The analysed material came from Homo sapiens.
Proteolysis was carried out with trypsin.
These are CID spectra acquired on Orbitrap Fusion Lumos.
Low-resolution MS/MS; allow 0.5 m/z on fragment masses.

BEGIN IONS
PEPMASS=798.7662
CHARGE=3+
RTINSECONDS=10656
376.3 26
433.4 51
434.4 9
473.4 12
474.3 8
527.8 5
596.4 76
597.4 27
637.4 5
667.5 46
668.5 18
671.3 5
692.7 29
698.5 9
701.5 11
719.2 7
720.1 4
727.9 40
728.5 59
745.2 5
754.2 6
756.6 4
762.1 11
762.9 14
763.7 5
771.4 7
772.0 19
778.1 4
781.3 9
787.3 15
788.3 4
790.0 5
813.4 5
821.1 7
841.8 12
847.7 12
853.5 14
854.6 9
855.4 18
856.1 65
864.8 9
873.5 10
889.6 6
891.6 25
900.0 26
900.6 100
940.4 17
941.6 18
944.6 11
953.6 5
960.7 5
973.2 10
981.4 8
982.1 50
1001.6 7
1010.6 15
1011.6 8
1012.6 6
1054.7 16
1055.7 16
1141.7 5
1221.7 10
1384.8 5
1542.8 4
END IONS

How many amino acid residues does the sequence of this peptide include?
The peptide has 18 residues.

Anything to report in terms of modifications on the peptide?
Yes. Mods: a TMT 6/10/11-plex tag on the N-terminus and a TMT 6/10/11-plex tag on K18.

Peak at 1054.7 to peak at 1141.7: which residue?
A difference of 87.0 is observed; it matches serine (S), residue mass 87.0.

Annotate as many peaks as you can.
596.4 [y3+]; 433.4 [y2+]; 667.5 [y4+]; 727.9 [b12++ or y11++]; 692.7 [b11++]; 597.4 [y3+ M+1]; 900.0 [b15++]; 376.3 [y1+]; 941.6 [b7+]; 855.4 [b14-H2O++]; 668.5 [y4+ M+1]; 940.4 [y6+]; 1054.7 [b8+]; 853.5 [y5+]; 698.5 [b5+]; 864.8 [b14++]; 854.6 [y5+ M+1]; 434.4 [y2+ M+1]; 981.4 [b16++ or y16-H2O++]; 771.4 [b13++]; 527.8 [b8++]; 813.4 [b6+]; 1141.7 [b9+]

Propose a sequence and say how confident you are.
[TMT6plex]-GQGLLDQISNQASWAYGK[TMT6plex]
Certainty: near certain

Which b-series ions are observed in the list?
b5, b6, b7, b8, b9, b11, b13, b14 and b15.

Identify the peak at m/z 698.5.
Peak m/z 698.5 -> b5+: the first 5 residues (GQGLL), charge 1+.

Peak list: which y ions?
y1, y2, y3, y4, y5 and y6.